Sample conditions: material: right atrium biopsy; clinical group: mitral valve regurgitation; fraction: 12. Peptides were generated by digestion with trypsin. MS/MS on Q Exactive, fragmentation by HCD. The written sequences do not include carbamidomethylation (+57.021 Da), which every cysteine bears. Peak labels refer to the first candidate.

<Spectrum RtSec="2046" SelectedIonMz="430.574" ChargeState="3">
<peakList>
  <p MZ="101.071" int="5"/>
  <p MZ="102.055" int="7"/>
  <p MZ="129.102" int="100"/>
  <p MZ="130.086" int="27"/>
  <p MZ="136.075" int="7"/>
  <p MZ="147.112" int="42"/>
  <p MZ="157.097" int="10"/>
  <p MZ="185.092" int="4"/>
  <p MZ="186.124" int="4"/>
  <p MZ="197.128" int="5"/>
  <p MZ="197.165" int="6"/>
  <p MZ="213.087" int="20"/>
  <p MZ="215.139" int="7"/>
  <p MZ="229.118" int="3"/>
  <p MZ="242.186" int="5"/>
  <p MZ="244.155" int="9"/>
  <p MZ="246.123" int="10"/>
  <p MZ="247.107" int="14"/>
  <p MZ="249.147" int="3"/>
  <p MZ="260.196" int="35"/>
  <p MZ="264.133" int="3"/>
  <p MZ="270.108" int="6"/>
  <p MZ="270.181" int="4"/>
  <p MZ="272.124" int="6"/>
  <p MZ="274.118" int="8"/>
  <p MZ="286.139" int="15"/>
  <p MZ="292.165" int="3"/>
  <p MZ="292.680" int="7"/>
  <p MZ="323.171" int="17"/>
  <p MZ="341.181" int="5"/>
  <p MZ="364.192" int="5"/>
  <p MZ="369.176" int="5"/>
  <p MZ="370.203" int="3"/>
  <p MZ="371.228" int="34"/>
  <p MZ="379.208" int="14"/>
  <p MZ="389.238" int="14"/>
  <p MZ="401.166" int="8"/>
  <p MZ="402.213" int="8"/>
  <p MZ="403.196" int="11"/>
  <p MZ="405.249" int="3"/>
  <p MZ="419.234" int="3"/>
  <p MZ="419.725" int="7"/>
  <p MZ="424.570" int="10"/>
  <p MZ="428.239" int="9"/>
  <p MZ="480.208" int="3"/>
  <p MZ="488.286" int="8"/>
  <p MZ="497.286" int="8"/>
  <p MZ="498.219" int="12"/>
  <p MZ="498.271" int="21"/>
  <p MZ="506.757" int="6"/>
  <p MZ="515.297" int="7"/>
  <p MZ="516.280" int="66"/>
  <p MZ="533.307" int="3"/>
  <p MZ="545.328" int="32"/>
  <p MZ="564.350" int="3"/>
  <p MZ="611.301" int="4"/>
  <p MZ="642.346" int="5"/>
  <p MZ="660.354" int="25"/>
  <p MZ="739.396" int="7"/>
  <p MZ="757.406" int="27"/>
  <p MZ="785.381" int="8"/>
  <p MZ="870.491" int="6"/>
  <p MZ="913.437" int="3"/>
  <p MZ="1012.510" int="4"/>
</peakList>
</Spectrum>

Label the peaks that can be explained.
147.112 -> y1 | 260.196 -> y2 | 389.238 -> y3 | 545.328 -> y5 | 660.354 -> y6 | 757.406 -> y7 | 379.208 -> y7^2 | 870.491 -> y8 | 533.307 -> b4 | 129.102 -> y1-H2O | 130.086 -> y1-NH3 | 242.186 -> y2-H2O | 371.228 -> y3-H2O | 642.346 -> y6-H2O | 739.396 -> y7-H2O | 370.203 -> y7-H2O^2 | 274.118 -> b2-H2O | 402.213 -> b3-H2O | 403.196 -> b3-NH3 | 515.297 -> b4-H2O | 516.280 -> b4-NH3 | 364.192 -> b6-H2O^2 | 785.381 -> b7-NH3 | 1012.510 -> b9-H2O | 506.757 -> b9-H2O^2 | 101.071 -> a1 | 264.133 -> a2 | 424.570 -> precursor-H2O^3 | 157.097 -> internal GV | 185.092 -> internal PD-CO | 213.087 -> internal PD | 229.118 -> internal VE | 270.108 -> internal PDG | 272.124 -> internal DGV | 286.139 -> internal GVE | 292.165 -> internal YK | 369.176 -> internal PDGV | 401.166 -> internal DGVE | 405.249 -> internal YKL | 498.219 -> internal PDGVE | 611.301 -> internal PDGVEI | 102.055 -> imm(E) | 136.075 -> imm(Y)

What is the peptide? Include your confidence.
QYKLPDGVEIK
Estimated confidence: 99%
Also possible: -

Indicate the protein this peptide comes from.
Heat shock protein beta-3 (HSPB3, Q12988), residues 117 to 127.